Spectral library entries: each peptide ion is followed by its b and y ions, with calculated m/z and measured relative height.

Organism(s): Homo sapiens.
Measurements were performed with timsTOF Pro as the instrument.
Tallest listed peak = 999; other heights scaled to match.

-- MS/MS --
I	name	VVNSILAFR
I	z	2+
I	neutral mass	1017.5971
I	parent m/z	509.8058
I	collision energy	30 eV
#m/z	rel_int	assignment
322.187	658	y2
393.224	702	y3
506.309	999	y4
619.393	465	y5
706.425	925	y6
820.468	514	y7
919.536	420	y8

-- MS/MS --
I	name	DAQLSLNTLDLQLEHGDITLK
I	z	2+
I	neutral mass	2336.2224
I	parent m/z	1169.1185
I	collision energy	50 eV
#m/z	rel_int	assignment
315.130	503	b3
428.214	654	b4
474.329	999	y4
515.246	597	b5
589.356	165	y5
628.330	453	b6
646.377	367	y6
742.373	439	b7
783.436	402	y7
843.421	518	b8
912.479	481	y8
956.505	431	b9
1025.563	618	y9
1071.532	625	b10
1153.621	769	y10
1266.705	172	y11
1381.732	323	y12
1425.758	467	b13

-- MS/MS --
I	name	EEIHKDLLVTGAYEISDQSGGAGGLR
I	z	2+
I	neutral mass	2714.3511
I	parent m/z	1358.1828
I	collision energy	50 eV
#m/z	rel_int	assignment
473.283	720	y5
802.417	662	y9
978.525	581	b8
1077.594	105	b9
1246.602	999	y13

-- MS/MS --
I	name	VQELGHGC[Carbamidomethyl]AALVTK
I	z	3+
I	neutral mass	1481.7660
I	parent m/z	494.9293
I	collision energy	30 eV
#m/z	rel_int	assignment
228.134	999	b2
357.177	666	b3
478.753	590	y9++
563.805	835	y11++
602.387	289	y6
664.341	420	b6
762.418	175	y7
819.439	655	y8
1013.520	508	y10
1126.604	257	y11
1136.552	311	b11

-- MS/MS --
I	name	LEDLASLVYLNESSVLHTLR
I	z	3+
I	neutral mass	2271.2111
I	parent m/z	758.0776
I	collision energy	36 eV
#m/z	rel_int	assignment
358.161	175	b3
389.251	742	y3
471.245	369	b4
526.310	320	y4
542.282	301	b5
578.309	601	y10++
629.314	340	b6
634.852	402	y11++
639.394	349	y5
716.383	737	y12++
738.462	335	y6
742.398	252	b7
765.917	204	y13++
822.459	635	y14++
825.494	281	y7
841.467	49	b8
865.975	402	y15++
901.494	485	y16++
912.526	999	y8
1004.530	364	b9
1015.549	344	y18++
1041.569	242	y9
1080.071	291	y19++
1155.612	572	y10
1268.696	228	y11
1431.759	451	y12
1530.828	184	y13

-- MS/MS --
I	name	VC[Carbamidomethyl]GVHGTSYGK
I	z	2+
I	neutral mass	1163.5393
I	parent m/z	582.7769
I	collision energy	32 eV
#m/z	rel_int	assignment
454.230	748	y4
612.299	999	y6
749.358	444	y7
798.356	526	b8
905.448	689	y9
1018.441	415	b10
1065.478	123	y10

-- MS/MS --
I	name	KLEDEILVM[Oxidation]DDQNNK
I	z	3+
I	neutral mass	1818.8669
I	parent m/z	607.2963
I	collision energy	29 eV
#m/z	rel_int	assignment
371.229	294	b3
375.199	477	y3
440.677	624	y7++
486.256	219	b4
490.211	660	y8++
503.257	281	y4
546.753	392	y9++
615.298	424	b5
618.284	308	y5
728.383	518	b6
733.311	999	y6
841.467	419	b7
880.346	357	y7
940.535	98	b8
979.415	468	y8
1092.499	152	y9
1205.583	303	y10

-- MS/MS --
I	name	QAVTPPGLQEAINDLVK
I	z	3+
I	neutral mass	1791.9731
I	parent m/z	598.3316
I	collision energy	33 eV
#m/z	rel_int	assignment
400.219	999	b4
497.272	505	b5
588.335	403	y5
651.346	590	b7
697.388	488	y13++
701.419	421	y6
764.430	475	b8
772.456	668	y7
901.499	349	y8
1029.557	144	y9